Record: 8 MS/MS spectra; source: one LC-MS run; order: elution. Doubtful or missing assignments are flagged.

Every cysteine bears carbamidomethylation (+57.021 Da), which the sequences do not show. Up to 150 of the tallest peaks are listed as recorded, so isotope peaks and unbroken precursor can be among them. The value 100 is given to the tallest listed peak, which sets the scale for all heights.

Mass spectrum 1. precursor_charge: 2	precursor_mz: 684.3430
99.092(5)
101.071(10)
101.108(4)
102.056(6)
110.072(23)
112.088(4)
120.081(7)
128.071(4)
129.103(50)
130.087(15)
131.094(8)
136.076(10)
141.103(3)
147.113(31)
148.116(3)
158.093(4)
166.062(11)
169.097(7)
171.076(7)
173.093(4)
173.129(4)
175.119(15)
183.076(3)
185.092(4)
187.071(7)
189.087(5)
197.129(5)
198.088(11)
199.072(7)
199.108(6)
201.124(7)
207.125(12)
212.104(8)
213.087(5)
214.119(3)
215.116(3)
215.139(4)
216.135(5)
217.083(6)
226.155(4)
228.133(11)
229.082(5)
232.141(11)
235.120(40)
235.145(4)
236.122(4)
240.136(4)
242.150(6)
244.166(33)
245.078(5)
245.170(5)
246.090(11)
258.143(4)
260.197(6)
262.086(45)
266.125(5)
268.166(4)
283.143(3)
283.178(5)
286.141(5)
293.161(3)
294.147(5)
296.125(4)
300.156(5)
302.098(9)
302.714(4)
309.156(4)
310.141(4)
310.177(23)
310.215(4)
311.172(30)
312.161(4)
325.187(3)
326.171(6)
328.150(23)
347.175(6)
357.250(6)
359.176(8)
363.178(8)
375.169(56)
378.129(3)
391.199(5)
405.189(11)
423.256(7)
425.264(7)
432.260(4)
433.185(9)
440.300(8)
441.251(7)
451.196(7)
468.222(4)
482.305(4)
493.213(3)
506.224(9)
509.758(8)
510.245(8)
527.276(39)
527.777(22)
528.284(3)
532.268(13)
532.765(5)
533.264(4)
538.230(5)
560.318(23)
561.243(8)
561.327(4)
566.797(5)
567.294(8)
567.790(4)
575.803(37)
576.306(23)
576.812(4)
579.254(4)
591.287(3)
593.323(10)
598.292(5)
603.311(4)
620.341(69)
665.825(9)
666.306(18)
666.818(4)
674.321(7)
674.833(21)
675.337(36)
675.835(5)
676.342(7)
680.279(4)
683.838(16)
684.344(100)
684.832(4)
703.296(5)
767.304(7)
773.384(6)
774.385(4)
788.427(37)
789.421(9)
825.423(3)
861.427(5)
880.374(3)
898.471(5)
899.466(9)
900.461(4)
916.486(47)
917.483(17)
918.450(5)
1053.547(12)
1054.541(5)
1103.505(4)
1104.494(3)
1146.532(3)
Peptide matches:
* ESPHQLDQTVGR selected as M+1 - 99%
Intensity explained: 40%
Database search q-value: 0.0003
Taxon: Caenorhabditis elegans
Explained peaks: 101.071 [imm Q], 102.056 [a1], 110.072 [imm H], 112.088 [imm R-NH3], 158.093 [y1-NH3], 175.119 [y1], 189.087 [a2], 199.072 [b2-H2O], 215.116 [y2-NH3], 217.083 [b2], 232.141 [y2], 240.136 [internal TVG-H2O], 258.143 [internal TVG], 286.141 [a3], 296.125 [b3-H2O], 363.178 [internal PHQ], 432.260 [y4], 433.185 [b4-H2O], 451.196 [b4], 527.276 [y9++], 527.777 [y9++ 13C], 528.284 [y9++ 13C2], 560.318 [y5], 561.243 [b5-H2O], 561.327 [y5 13C], 566.797 [y10-H2O++], 567.294 [y10-NH3++], 567.790 [y10-NH3++ 13C], 575.803 [y10++], 576.306 [y10++ 13C], 576.812 [y10++ 13C2], 579.254 [b5], 591.287 [internal PHQLD], 674.321 [b6-H2O], 674.833 [prec-H2O++], 675.337 [y6], 676.342 [y6 13C], 683.838 [prec++], 684.344 [prec++ 13C], 788.427 [y7], 898.471 [y8-H2O], 899.466 [y8-NH3], 900.461 [y8-NH3 13C], 916.486 [y8], 917.483 [y8 13C], 1053.547 [y9]

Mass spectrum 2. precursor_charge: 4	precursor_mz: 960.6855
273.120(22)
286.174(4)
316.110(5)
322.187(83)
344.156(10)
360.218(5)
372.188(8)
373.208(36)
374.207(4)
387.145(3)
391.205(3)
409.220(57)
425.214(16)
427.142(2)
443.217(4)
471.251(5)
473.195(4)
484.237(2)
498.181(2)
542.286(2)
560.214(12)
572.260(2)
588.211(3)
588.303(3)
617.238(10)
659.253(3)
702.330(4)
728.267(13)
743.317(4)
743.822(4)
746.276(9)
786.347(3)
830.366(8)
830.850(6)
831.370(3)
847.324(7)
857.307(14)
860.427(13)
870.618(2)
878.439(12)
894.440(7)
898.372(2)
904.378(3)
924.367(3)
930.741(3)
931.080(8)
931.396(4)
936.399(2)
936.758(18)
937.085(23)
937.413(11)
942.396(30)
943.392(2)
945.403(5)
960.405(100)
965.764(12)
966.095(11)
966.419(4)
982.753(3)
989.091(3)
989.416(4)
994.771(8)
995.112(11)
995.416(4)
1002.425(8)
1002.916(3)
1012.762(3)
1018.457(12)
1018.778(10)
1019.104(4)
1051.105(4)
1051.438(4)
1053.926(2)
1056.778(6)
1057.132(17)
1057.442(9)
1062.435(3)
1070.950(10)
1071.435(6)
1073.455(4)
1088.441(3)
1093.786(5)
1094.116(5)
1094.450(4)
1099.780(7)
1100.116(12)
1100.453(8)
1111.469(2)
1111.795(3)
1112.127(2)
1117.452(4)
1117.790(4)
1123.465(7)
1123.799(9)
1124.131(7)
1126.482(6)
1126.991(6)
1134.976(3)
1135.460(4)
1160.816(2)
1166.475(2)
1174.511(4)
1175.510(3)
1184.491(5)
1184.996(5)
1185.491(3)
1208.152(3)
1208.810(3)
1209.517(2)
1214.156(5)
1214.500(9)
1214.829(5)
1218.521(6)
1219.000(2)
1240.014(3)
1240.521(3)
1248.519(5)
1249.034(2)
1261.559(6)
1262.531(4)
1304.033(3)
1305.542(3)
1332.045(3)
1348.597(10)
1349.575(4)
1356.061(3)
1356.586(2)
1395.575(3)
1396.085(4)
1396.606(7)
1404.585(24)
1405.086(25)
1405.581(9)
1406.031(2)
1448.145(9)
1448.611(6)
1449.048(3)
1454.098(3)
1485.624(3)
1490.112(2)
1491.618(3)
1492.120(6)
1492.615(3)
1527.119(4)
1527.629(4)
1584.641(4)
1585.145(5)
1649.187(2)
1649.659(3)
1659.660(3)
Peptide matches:
* VVSGQAEDASSPSQQVQHTQDSSHSSTQNENSQPEK selected as M+1 - 95%
Intensity explained: 30%
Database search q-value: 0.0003
Taxon: Caenorhabditis elegans
Explained peaks: 273.120 [internal SGQ], 286.174 [b3], 316.110 [internal AED], 344.156 [internal SQQ], 372.188 [internal VSGQ], 373.208 [y3], 471.251 [b5], 473.195 [internal TQNE], 484.237 [y4-NH3], 542.286 [b6], 588.303 [y5], 702.330 [y6], 743.317 [y13++], 743.822 [y13++ 13C], 786.347 [b8], 830.366 [y15++], 936.758 [y25+++], 937.085 [y25+++ 13C], 937.413 [y25+++ 13C2], 965.764 [y26+++], 966.095 [y26+++ 13C], 994.771 [y27+++], 995.112 [y27+++ 13C], 1002.425 [y18++], 1018.457 [y28+++], 1056.778 [y29+++], 1062.435 [y19-NH3++], 1070.950 [y19++], 1111.469 [b12-NH3], 1123.465 [y31+++], 1123.799 [y31+++ 13C], 1124.131 [y31+++ 13C2], 1126.482 [y20-NH3++], 1126.991 [y20-NH3++ 13C], 1134.976 [y20++], 1174.511 [y10], 1175.510 [y10 13C], 1240.014 [y22-NH3++], 1240.521 [y22-NH3++ 13C], 1261.559 [y11], 1348.597 [y12], 1448.145 [y26++], 1485.624 [y13], 1649.187 [y30++]

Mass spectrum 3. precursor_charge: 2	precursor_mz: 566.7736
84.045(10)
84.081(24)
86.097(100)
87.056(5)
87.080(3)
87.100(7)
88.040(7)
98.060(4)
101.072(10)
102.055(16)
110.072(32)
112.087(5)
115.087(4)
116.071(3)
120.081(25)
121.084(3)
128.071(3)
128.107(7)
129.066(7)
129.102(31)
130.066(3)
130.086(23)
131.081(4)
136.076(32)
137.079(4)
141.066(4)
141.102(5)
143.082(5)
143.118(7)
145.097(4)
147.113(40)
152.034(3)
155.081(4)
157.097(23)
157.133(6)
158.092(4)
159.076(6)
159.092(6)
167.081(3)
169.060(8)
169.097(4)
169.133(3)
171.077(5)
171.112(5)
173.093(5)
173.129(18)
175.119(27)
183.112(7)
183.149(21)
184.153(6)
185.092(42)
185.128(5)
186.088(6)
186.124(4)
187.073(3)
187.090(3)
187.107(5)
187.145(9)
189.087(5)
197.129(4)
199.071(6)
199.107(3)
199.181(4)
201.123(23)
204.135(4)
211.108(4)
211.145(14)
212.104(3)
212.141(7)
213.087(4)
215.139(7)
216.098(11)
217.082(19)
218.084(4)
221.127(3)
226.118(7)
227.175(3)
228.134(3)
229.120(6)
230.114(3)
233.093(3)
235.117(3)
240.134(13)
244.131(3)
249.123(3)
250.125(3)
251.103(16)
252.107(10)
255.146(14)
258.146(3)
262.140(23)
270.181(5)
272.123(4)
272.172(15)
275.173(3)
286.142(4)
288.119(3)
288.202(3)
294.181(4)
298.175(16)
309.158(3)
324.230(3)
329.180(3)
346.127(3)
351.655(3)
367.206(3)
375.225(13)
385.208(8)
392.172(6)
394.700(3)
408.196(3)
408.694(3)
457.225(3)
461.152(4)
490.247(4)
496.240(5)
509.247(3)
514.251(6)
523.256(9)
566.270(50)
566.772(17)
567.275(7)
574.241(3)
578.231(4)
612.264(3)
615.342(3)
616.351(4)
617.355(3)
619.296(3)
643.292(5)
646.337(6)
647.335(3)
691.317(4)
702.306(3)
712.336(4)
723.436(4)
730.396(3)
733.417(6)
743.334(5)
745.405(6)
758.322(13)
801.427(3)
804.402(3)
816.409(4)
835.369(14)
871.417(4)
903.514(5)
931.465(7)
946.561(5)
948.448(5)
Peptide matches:
* PTVTDEDIDK - 99%
Precursor mass error: +2.7 ppm
Intensity explained: 32%
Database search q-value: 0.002
Explained peaks: 84.045 [imm E-H2O], 84.081 [imm K-NH3], 86.097 [imm L/I], 87.100 [imm L/I 13C], 88.040 [imm D], 102.055 [imm E], 129.102 [y1-H2O], 130.086 [y1-NH3], 147.113 [y1], 171.112 [a2], 199.107 [b2], 244.131 [y2-H2O], 262.140 [y2], 270.181 [a3], 298.175 [b3], 346.127 [internal TDE], 375.225 [y3], 461.152 [internal TDED], 490.247 [y4], 496.240 [b5-H2O], 509.247 [y9-H2O++], 514.251 [b5], 566.772 [prec++], 567.275 [prec++ 13C], 619.296 [y5], 643.292 [b6], 758.322 [b7], 835.369 [y7], 871.417 [b8]

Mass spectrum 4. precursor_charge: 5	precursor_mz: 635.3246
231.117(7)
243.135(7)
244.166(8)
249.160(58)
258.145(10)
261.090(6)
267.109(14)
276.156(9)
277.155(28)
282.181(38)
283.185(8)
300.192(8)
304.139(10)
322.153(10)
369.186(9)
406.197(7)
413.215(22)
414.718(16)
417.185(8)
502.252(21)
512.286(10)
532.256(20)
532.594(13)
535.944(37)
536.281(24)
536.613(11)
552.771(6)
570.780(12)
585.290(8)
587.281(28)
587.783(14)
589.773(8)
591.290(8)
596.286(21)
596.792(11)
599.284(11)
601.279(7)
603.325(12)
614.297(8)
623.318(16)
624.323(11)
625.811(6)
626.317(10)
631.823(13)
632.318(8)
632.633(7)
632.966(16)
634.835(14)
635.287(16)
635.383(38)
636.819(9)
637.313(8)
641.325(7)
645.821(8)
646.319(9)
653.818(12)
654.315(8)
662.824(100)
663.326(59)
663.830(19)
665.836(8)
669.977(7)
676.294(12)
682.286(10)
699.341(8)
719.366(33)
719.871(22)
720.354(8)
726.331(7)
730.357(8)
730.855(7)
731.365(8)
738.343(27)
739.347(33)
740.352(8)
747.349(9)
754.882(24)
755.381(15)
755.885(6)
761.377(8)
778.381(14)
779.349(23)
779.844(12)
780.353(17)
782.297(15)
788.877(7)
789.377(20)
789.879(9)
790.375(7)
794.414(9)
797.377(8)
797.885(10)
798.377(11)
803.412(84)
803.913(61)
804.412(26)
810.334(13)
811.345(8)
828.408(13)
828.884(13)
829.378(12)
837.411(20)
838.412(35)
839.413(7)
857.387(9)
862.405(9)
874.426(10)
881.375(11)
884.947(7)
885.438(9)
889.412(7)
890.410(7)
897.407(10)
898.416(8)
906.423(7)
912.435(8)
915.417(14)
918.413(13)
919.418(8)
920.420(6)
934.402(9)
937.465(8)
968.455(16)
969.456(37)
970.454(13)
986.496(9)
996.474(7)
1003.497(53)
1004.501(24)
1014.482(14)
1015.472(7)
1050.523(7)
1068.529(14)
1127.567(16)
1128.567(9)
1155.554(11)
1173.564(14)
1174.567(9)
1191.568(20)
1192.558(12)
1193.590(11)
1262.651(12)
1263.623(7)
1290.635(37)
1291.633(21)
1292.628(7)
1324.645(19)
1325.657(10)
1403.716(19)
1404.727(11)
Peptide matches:
* YLEANDRIESVLYPALPSHPQHEVHEK selected as M+1 - 99%
Intensity explained: 56%
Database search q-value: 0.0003
Taxon: Caenorhabditis elegans
Explained peaks: 243.135 [internal LE], 249.160 [a2], 258.145 [y2-H2O], 267.109 [internal HE], 276.156 [y2], 277.155 [b2], 282.181 [internal PAL], 283.185 [internal PAL 13C], 300.192 [internal SVL], 304.139 [internal PSH-H2O], 322.153 [internal PSH], 406.197 [b3], 413.215 [y3], 502.252 [y8++], 512.286 [y4], 535.944 [y14+++], 536.281 [y14+++ 13C], 536.613 [y14+++ 13C2], 552.771 [b9++], 570.780 [y9++], 587.281 [b10-H2O++], 587.783 [b10-H2O++ 13C], 591.290 [internal PQHEV], 596.286 [b10++], 596.792 [b10++ 13C], 603.325 [internal PALPSH], 614.297 [y10++], 623.318 [y5-H2O], 624.323 [y5-H2O 13C], 637.313 [b11-NH3++], 641.325 [y5], 645.821 [b11++], 646.319 [b11++ 13C], 653.818 [y11-H2O++], 654.315 [y11-H2O++ 13C], 662.824 [y11++], 663.326 [y11++ 13C], 663.830 [y11++ 13C2], 719.366 [y12++], 719.871 [y12++ 13C], 754.882 [y13++], 755.381 [y13++ 13C], 755.885 [y13++ 13C2], 778.381 [y6], 794.414 [y14-H2O++], 803.412 [y14++], 803.913 [y14++ 13C], 804.412 [y14++ 13C2], 862.405 [b7], 884.947 [y15++], 889.412 [y7-NH3], 890.410 [y7-NH3 13C], 1003.497 [y8], 1004.501 [y8 13C], 1173.564 [b10-H2O], 1174.567 [b10-H2O 13C], 1191.568 [b10], 1290.635 [b11], 1291.633 [b11 13C], 1292.628 [b11 13C2], 1324.645 [y11], 1325.657 [y11 13C], 1403.716 [b12], 1404.727 [b12 13C]

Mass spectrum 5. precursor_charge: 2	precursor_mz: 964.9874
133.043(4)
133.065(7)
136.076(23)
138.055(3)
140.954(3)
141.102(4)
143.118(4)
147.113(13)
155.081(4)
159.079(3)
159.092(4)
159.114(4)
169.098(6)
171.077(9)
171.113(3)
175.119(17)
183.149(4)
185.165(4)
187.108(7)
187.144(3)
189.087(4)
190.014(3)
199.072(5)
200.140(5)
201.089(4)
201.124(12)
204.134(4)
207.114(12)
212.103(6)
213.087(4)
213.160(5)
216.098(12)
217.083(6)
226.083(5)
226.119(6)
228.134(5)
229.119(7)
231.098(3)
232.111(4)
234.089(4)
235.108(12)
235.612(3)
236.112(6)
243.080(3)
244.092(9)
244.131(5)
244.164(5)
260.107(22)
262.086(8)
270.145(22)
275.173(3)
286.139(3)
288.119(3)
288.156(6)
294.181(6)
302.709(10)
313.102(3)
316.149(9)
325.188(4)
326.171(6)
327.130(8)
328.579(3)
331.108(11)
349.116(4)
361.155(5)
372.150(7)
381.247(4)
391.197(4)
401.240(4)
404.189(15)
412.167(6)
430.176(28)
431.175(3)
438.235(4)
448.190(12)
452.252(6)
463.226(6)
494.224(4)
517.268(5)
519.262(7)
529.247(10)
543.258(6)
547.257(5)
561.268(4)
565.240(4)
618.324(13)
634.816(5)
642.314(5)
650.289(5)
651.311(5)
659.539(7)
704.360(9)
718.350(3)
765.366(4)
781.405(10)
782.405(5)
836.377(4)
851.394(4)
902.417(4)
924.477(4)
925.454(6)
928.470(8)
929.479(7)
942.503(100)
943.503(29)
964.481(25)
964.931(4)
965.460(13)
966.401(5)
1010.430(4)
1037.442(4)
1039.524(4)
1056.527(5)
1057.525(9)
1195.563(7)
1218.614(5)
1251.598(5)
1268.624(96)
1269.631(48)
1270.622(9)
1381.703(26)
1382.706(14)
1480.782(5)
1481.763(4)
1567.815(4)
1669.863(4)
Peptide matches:
* VCTSVLPNDPQVTIGGDR selected as M+1 - 99%
Intensity explained: 62%
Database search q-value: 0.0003
Taxon: Caenorhabditis elegans
Explained peaks: 133.043 [imm C(cam)], 143.118 [internal IG-CO], 159.114 [internal SV-CO], 169.098 [internal SV-H2O], 171.077 [internal TS-H2O], 171.113 [internal IG], 175.119 [y1], 185.165 [internal VL-CO], 187.108 [internal SV], 189.087 [internal TS], 200.140 [internal QV-CO], 201.124 [internal VT], 212.103 [internal PN], 213.087 [internal DP], 213.160 [internal VL], 226.119 [internal PQ], 228.134 [internal QV], 232.111 [a2], 234.089 [internal CT-CO], 260.107 [b2], 262.086 [internal CT], 270.145 [internal TSV-H2O], 288.156 [internal TSV], 325.188 [internal LPN], 327.130 [internal PND], 331.108 [internal CTS-H2O], 349.116 [internal CTS], 361.155 [b3], 401.240 [internal TSVL], 404.189 [y4], 430.176 [b4-H2O], 431.175 [b4-H2O 13C], 448.190 [b4], 517.268 [y5], 519.262 [a5], 529.247 [b5-H2O], 547.257 [b5], 618.324 [y6], 634.816 [y12++], 651.311 [internal PNDPQV], 924.477 [y9-H2O], 942.503 [y9], 943.503 [y9 13C], 964.481 [prec++], 1039.524 [y10-H2O], 1057.525 [y10], 1251.598 [y12-NH3], 1268.624 [y12], 1269.631 [y12 13C], 1381.703 [y13], 1382.706 [y13 13C], 1480.782 [y14], 1567.815 [y15]

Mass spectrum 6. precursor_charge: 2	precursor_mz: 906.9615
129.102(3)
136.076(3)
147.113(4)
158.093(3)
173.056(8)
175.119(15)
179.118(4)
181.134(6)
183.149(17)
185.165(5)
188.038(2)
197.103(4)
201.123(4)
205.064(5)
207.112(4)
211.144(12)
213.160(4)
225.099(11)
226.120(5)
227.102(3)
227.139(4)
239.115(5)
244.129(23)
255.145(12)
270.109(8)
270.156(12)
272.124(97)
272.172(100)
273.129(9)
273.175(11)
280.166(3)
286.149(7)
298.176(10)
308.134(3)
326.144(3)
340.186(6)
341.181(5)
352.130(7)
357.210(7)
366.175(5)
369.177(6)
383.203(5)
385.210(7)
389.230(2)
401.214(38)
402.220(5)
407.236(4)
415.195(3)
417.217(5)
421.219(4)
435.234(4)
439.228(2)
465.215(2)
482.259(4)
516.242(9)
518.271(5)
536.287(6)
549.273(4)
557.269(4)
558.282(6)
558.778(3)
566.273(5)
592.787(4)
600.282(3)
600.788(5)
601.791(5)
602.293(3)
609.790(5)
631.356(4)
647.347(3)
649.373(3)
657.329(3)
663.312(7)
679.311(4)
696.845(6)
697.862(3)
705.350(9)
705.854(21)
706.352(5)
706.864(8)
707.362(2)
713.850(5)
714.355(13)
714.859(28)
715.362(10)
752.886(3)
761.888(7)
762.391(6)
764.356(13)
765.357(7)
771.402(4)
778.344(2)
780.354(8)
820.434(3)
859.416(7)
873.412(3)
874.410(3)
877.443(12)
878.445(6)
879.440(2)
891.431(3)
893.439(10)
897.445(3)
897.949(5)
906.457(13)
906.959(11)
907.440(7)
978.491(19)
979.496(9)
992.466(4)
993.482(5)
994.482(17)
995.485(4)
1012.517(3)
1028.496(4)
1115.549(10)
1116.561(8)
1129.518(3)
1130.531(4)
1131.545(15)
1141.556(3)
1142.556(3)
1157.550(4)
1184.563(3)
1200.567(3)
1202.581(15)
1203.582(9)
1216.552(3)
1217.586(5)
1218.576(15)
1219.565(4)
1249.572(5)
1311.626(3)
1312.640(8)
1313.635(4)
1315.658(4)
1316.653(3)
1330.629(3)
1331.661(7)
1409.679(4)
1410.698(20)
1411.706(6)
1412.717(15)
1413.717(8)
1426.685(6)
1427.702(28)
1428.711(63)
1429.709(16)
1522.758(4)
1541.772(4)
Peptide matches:
* GDVLPLSH(+15.99)TITFDEPR - 70%
Explained peaks: 158.093 [y1-NH3], 173.056 [b2], 175.119 [y1], 183.149 [internal LP-CO], 185.165 [internal VL-CO], 201.123 [internal LS], 211.144 [internal LP], 213.160 [internal VL], 227.102 [internal EP], 244.129 [a3], 255.145 [y2-NH3], 272.124 [b3], 272.172 [y2], 273.129 [b3 13C], 273.175 [y2 13C], 280.166 [internal PLS-H2O], 298.176 [internal PLS], 383.203 [y3-H2O], 385.210 [b4], 401.214 [y3], 402.220 [y3 13C], 482.259 [b5], 516.242 [y4], 557.269 [y9-H2O++], 566.273 [y9++], 600.788 [y10-H2O++], 609.790 [y10++], 657.329 [y11-H2O++], 663.312 [y5], 705.854 [y12-H2O++], 706.352 [y12-H2O++ 13C], 714.859 [y12++], 715.362 [y12++ 13C], 764.356 [y6], 765.357 [y6 13C], 771.402 [y13++], 877.443 [y7], 878.445 [y7 13C], 897.949 [prec-H2O++], 906.959 [prec++], 978.491 [y8], 979.496 [y8 13C], 1131.545 [y9], 1200.567 [y10-H2O], 1218.576 [y10], 1331.661 [y11], 1410.698 [y12-H2O], 1411.706 [y12-H2O 13C], 1412.717 [b13], 1413.717 [b13 13C], 1428.711 [y12], 1429.709 [y12 13C]

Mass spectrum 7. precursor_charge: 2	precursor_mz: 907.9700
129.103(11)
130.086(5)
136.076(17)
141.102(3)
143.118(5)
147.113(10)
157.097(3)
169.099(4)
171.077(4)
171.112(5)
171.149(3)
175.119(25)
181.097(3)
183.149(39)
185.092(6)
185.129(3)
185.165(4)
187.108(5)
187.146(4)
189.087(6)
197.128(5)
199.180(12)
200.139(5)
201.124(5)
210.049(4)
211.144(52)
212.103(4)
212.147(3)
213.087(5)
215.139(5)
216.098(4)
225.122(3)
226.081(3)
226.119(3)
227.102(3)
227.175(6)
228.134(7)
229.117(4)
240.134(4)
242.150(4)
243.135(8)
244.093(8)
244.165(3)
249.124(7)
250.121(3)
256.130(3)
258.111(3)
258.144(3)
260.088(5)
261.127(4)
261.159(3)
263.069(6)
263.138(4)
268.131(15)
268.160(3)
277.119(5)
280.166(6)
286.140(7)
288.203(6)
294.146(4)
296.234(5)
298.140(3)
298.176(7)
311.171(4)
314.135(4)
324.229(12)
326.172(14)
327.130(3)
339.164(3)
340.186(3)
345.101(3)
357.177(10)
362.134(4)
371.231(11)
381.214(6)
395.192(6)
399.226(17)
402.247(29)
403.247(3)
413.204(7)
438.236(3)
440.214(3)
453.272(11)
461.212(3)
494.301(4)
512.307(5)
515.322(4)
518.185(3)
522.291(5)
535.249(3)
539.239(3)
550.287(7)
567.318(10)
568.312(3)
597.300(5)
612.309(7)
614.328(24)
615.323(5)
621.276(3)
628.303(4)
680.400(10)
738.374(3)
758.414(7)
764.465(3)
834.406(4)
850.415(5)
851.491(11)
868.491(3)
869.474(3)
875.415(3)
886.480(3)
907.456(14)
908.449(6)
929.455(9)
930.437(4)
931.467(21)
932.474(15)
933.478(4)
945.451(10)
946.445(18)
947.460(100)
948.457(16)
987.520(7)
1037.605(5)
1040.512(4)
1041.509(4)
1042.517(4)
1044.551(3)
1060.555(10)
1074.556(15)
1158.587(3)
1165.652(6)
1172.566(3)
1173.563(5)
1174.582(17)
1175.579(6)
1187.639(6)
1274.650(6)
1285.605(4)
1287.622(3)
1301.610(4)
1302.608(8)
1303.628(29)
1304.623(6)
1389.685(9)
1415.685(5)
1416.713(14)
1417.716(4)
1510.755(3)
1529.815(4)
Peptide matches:
* TSPLIENLP(+15.99)GYPDNIR - 75%
Explained peaks: 136.076 [imm Y], 171.077 [b2-H2O], 175.119 [y1], 189.087 [b2], 258.144 [a3], 268.131 [b3-H2O], 280.166 [internal SPL-H2O], 286.140 [b3], 288.203 [y2], 298.176 [internal SPL], 324.229 [internal PLI], 327.130 [internal PDN], 339.164 [internal IEN-H2O], 357.177 [internal IEN], 371.231 [a4], 381.214 [b4-H2O], 399.226 [b4], 402.247 [y3], 403.247 [y3 13C], 440.214 [internal PDNI], 453.272 [internal PLIE], 494.301 [b5-H2O], 512.307 [b5], 567.318 [internal PLIEN], 597.300 [y5-NH3], 614.328 [y5], 680.400 [internal PLIENL], 738.374 [b7-NH3], 834.406 [y7], 929.455 [y8-H2O], 930.437 [y8-NH3], 947.460 [y8], 948.457 [y8 13C], 1060.555 [y9], 1174.582 [y10], 1175.579 [y10 13C], 1285.605 [y11-H2O], 1303.628 [y11], 1304.623 [y11 13C], 1416.713 [y12], 1417.716 [y12 13C], 1529.815 [y13]

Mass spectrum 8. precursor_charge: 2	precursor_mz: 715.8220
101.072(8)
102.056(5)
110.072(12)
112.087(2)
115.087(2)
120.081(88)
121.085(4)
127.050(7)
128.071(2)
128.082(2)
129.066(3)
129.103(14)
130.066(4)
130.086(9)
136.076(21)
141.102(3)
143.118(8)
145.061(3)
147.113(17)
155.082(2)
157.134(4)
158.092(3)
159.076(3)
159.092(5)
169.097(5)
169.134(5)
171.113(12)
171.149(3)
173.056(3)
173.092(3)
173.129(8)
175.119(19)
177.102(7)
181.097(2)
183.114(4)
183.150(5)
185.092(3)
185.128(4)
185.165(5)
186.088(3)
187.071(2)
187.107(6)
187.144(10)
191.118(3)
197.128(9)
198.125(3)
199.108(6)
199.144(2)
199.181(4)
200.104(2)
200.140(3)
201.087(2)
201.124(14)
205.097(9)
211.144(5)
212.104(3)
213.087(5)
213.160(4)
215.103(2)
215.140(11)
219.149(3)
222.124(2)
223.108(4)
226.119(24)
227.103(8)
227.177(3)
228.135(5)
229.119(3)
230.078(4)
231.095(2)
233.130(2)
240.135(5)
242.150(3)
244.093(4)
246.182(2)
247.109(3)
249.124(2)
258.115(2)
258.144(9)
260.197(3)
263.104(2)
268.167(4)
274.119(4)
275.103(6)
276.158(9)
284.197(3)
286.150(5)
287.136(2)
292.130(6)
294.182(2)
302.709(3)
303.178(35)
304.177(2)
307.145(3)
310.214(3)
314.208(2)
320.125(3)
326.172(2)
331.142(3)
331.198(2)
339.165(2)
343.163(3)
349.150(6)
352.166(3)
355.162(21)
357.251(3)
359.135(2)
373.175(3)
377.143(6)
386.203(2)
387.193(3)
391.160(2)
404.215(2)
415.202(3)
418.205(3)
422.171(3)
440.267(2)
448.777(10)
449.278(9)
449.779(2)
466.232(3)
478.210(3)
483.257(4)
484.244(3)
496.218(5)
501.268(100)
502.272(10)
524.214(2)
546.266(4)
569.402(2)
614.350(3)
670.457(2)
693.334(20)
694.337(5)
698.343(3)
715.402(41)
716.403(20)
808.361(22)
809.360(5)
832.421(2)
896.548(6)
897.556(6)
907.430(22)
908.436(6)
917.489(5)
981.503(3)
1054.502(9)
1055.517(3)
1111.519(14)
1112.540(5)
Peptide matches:
* N(+0.98)GFGFVDFQDQR - 98%
Precursor mass error: +2.2 ppm
Intensity explained: 30%
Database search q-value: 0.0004
Taxon: Caenorhabditis elegans
Explained peaks: 101.072 [imm Q], 112.087 [imm R-NH3], 120.081 [imm F], 121.085 [imm F 13C], 145.061 [a2], 158.092 [y1-NH3], 173.056 [b2], 175.119 [y1], 286.150 [y2-NH3], 292.130 [a3], 303.178 [y2], 320.125 [b3], 349.150 [a4], 352.166 [internal FGF], 359.135 [b4-H2O], 377.143 [b4], 391.160 [internal DFQ], 418.205 [y3], 496.218 [a5], 524.214 [b5], 546.266 [y4], 693.334 [y5], 694.337 [y5 13C], 808.361 [y6], 809.360 [y6 13C], 907.430 [y7], 908.436 [y7 13C], 1054.502 [y8], 1111.519 [y9]

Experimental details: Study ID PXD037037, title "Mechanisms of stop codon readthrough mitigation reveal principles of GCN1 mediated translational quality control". The study's record names Caenorhabditis elegans and Homo sapiens. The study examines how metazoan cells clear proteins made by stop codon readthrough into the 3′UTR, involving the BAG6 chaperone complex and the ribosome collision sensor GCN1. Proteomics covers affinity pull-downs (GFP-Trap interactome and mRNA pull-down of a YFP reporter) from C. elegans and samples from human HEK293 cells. The protease used was trypsin. Recorded with HCD fragmentation (instrument: Q Exactive HF).